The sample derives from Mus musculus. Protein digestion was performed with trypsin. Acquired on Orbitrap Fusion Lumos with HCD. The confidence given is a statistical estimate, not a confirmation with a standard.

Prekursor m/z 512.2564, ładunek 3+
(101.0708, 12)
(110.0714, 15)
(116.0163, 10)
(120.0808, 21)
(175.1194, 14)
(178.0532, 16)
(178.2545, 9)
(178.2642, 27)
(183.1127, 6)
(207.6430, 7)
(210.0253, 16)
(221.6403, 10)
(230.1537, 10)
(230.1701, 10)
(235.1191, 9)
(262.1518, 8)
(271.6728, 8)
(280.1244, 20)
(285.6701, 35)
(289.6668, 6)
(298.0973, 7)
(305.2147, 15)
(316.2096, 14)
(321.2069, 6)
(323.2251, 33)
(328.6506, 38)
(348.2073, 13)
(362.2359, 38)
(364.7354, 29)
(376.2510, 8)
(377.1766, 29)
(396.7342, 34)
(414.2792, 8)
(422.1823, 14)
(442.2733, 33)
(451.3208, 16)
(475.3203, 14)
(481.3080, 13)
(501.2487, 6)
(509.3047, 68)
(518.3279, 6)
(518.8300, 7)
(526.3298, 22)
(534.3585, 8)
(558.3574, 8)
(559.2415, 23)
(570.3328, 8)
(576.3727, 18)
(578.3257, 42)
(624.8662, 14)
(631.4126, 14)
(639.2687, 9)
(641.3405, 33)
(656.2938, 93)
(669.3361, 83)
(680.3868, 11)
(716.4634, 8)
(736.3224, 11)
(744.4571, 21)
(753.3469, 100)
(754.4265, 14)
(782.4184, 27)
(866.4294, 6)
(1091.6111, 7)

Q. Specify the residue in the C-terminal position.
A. Arginine, R.

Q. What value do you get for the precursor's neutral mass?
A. 1533.747 Da, which is the difference m/z − 1.00728 multiplied by 3.

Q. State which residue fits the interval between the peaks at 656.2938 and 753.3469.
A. For a gap of 97.0531, the match is proline (P), with residue mass 97.0528.

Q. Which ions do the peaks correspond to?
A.
110.0714 imm. H
120.0808 imm. F
175.1194 y(1)+
235.1191 internal-PH
262.1518 y(2)+
280.1244 y(4)++
298.0973 internal-HC(cam)
305.2147 tag ion
328.6506 y(5)++
362.2359 b(1)+
377.1766 y(6)++
422.1823 y(3)+
481.3080 a(2)+
509.3047 b(2)+
559.2415 y(4)+
639.2687 y(5)-NH3+
641.3405 a(3)+
656.2938 y(5)+
669.3361 b(3)+
736.3224 y(6)-NH3+
753.3469 y(6)+
754.4265 a(4)+
782.4184 b(4)+
866.4294 y(7)+

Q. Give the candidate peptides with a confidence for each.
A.
1) (tmtpro)-GFC(cam)LPPHC(cam)SR	confident, 99%

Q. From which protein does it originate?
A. Creatine kinase B-type (Ckb, Q04447), residues 139 to 148.